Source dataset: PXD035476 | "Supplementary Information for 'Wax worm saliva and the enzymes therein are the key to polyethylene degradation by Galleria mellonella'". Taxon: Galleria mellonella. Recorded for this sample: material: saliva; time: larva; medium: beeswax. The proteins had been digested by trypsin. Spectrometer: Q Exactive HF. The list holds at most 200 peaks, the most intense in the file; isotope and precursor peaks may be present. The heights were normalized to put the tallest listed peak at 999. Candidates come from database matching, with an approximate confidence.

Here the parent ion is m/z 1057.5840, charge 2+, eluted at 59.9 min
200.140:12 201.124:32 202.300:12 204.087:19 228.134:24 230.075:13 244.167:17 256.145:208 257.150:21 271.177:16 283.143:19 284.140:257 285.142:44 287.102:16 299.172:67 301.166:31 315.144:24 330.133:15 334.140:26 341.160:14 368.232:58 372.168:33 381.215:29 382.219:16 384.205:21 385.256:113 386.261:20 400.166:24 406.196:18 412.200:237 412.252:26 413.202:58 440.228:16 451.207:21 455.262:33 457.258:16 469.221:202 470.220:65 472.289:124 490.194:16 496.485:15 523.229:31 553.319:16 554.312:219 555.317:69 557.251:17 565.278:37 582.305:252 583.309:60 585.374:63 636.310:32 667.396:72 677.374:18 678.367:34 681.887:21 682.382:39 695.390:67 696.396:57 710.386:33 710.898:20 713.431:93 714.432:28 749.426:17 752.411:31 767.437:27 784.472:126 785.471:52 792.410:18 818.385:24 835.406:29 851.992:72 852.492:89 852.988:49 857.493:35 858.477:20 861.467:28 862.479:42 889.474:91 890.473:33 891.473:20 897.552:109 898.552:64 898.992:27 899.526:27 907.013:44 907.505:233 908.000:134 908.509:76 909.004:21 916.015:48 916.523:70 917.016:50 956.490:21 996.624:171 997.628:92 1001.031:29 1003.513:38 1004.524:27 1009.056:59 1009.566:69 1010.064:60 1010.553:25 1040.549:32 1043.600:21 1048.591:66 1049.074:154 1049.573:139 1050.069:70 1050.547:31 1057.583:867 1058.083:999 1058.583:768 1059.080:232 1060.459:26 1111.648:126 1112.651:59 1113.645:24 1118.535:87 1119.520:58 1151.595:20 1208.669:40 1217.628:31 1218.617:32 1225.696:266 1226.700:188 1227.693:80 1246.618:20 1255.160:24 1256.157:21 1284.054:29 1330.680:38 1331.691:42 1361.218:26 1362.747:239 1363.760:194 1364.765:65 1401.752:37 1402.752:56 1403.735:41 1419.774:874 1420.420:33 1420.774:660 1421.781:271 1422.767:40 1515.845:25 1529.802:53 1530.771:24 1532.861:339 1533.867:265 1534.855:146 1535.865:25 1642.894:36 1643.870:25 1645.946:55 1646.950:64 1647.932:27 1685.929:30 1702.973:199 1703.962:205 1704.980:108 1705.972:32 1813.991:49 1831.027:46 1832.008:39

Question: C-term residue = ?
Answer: That is arginine (R).

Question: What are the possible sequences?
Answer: PWQGLIGHNDVLAQLSPLR - confident, 99%

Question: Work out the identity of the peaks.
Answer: 1058.083 p++ isotope | 1419.774 y13 | 1057.583 p++ | 1058.583 p++ 2nd isotope | 1420.774 y13 isotope | 1532.861 y14 | 1421.781 y13 2nd isotope | 1225.696 y11 | 1533.867 y14 isotope | 284.140 b2 | 582.305 b5 | 1362.747 y12 | 412.200 b3 | 907.505 y17-NH3++ | 1059.080 p++ 3rd isotope | 554.312 a5 | 256.145 a2 | 469.221 b4 | 1702.973 y16 | 1363.760 y12 isotope | 1226.700 y11 isotope | 996.624 y9 | 1049.074 p-NH3++ | 1049.573 p-NH3++ isotope | 908.000 y17-NH3++ isotope | 784.472 y7 | 1111.648 y10 | 472.289 y4 | 385.256 y3 | 897.552 y8 | 713.431 y6 | 997.628 y9 isotope | 889.474 b8 | 852.492 y16++ isotope | 1118.535 b10 | 908.509 y17-NH3++ 2nd isotope | 667.396 a6 | 851.992 y16++ | 1050.069 p-NH3++ 2nd isotope | 916.523 y17++ isotope | 1009.566 y18++ isotope | 555.317 a5 isotope | 695.390 b6 | 299.172 int QGL | 1048.591 p-H2O++ | 1364.765 y12 2nd isotope | 470.220 b4 isotope | 898.552 y8 isotope | 1646.950 y15 isotope | 585.374 y5 | 1010.064 y18++ 2nd isotope | 583.309 b5 isotope | 1112.651 y10 isotope | 1009.056 y18++ | 368.232 y3-NH3 | 413.202 b3 isotope | 696.396 b6 isotope | 1402.752 y13-NH3 | 1645.946 y15 | 1529.802 b14 | 785.471 y7 isotope | 1813.991 y17-NH3 | 852.988 y16++ 2nd isotope | 916.015 y17++ | 1831.027 y17 | 907.013 y17-H2O++ | 285.142 b2 isotope | 1331.691 b12 isotope | 1208.669 y11-NH3 | 1003.513 b9 | 1330.680 b12 | 565.278 b5-NH3 | 1642.894 b15 | 678.367 b6-NH3 | 372.168 int WQG | 710.386 y13++ | 890.473 b8 isotope | 455.262 y4-NH3 | 201.124 int LS | 752.411 b7 | 1685.929 y16-NH3 | 714.432 y6 isotope | 1004.524 b9 isotope | 767.437 y7-NH3 | 1515.845 y14-NH3 | 1113.645 y10 2nd isotope | 315.144 int WQ | 384.205 a3 | 909.004 y17-NH3++ 3rd isotope | 681.887 y12++ | 451.207 b4-H2O | 257.150 a2 isotope | 891.473 b8 2nd isotope | 386.261 y3 isotope | 677.374 b6-H2O | 271.177 y2-NH3

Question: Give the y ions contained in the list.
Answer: y3, y4, y5, y6, y7, y8, y9, y10, y11, y12, y13, y14, y15, y16, y17 and y18.

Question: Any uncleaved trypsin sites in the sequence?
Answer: There are none.

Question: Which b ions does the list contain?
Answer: b2, b3, b4, b5, b6, b7, b8, b9, b10, b12, b14 and b15.

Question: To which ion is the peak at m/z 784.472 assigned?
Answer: Ion y7 is the peak at m/z 784.472: the last 7 residues (AQLSPLR), charge 1+.